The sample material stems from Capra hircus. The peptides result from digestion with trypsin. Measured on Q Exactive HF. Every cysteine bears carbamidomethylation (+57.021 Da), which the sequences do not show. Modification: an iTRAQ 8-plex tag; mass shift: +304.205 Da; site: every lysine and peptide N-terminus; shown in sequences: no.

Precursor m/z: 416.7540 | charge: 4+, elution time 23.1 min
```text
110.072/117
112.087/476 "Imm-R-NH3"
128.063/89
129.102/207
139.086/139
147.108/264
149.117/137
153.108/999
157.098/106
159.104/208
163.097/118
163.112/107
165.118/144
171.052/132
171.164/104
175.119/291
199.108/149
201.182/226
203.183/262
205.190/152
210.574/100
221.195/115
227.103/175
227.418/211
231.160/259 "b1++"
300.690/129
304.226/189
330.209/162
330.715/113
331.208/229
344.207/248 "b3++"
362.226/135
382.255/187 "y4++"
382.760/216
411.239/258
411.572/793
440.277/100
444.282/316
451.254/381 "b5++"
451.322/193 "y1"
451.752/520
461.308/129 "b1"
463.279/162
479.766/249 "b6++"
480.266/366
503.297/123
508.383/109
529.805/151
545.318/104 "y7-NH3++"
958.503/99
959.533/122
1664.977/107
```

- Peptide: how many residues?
  It has 9 residues.

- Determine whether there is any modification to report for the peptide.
  No, none.

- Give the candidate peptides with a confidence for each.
  RPEVDGVRK
Assignment confidence: fairly high
Alternative assignments: none found

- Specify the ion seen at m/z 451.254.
  For m/z 451.254, the assignment is b5++: the first 5 residues (RPEVD), charge 2+.

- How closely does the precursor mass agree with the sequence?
  We calculate m/z 416.7570, so the error is -7.3 ppm.

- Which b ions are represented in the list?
  b1, b3, b5 and b6.

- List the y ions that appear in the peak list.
  y1 and y4.